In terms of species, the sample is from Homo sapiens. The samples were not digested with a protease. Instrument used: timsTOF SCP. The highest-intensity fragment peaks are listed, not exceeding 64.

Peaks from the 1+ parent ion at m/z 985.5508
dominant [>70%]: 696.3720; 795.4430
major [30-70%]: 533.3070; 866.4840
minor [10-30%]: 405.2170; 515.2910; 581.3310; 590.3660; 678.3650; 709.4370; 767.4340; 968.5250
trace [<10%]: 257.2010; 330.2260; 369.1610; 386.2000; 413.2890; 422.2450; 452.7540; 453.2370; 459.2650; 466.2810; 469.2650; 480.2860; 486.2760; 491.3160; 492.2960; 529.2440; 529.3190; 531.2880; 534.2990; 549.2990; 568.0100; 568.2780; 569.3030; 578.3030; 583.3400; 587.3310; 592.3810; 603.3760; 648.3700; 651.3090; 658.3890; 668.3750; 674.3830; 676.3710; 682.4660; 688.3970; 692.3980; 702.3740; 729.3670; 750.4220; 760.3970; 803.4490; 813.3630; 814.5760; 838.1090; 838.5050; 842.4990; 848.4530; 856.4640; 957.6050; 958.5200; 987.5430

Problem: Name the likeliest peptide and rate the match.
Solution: FEKKYVAT (prob. 0.99)

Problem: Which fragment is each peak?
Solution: 257.2010 [int(KK)], 405.2170 [b3], 453.2370 [y4], 515.2910 [b4-H2O], 533.3070 [b4], 549.2990 [int(EKKY)], 581.3310 [y5], 668.3750 [a5], 678.3650 [b5-H2O], 692.3980 [y6-NH3], 696.3720 [b5], 709.4370 [y6], 795.4430 [b6], 848.4530 [b7-H2O], 866.4840 [b7], 968.5250 [precursor-NH3]

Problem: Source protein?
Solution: GTP-binding nuclear protein Ran (RAN, P62826), residues 35 to 42.

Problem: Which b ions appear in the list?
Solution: b3, b4, b5, b6 and b7.